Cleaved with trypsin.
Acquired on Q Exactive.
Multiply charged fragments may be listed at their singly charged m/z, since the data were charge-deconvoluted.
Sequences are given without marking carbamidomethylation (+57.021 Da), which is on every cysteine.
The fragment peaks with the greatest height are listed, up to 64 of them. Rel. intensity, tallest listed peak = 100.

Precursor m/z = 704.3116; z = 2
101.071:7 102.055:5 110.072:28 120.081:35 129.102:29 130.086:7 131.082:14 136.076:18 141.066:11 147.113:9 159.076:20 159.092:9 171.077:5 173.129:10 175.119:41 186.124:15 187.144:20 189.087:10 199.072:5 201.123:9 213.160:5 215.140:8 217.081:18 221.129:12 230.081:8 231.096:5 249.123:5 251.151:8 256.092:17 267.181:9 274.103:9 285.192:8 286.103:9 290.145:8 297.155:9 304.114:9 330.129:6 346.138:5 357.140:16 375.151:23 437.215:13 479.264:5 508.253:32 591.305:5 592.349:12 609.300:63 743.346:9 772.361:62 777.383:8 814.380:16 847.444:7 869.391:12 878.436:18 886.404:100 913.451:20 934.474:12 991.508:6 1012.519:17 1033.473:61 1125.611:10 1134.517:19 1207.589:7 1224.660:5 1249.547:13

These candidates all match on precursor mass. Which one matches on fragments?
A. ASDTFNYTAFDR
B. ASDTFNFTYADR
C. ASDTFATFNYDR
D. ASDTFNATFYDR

A (ASDTFNYTAFDR).

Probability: 99%
Peak identities: 120.08 -> immonium F, 131.08 -> a2, 136.08 -> immonium Y, 141.07 -> b2-H2O, 159.08 -> b2, 175.12 -> y1, 189.09 -> internal DT-CO, 199.07 -> internal DT-H2O, 217.08 -> internal DT, 221.13 -> internal TF-CO, 249.12 -> internal TF, 256.09 -> b3-H2O, 274.10 -> b3, 286.10 -> internal SDT-H2O, 290.15 -> y2, 304.11 -> internal SDT, 357.14 -> b4-H2O, 375.15 -> b4, 437.22 -> y3, 508.25 -> y4, 609.30 -> y5, 772.36 -> y6, 886.40 -> y7, 1033.47 -> y8, 1134.52 -> y9, 1249.55 -> y10